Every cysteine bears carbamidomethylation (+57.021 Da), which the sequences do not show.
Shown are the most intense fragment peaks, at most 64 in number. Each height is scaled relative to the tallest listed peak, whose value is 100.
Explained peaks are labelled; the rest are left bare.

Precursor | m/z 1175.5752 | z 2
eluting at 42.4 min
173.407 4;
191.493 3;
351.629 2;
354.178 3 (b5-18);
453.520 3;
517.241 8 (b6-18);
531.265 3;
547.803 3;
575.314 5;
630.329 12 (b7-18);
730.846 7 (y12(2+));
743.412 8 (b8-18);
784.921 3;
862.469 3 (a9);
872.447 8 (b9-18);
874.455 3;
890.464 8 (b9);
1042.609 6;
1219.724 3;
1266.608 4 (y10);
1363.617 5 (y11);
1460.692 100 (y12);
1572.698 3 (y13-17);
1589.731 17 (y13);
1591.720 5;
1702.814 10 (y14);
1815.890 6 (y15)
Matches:
#1 SVAGGYLLQ[+0.9840]PPDELETVEEFR | 90%
Modified residues: deamidation on Q9
Cleavages seen: 6 of 20
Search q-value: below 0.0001
Protein's organism: Ferrimicrobium acidiphilum
Observed mass: 2349.136 Da
Order taken from the database: S1-Y6, D12-R21

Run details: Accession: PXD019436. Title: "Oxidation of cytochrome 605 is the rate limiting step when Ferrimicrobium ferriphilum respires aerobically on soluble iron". The biological material was derived from Ferrimicrobium acidiphilum DSM 19497. The protein sample was treated with trypsin for digestion. Precursors were fragmented using HCD; instrument: Orbitrap Fusion.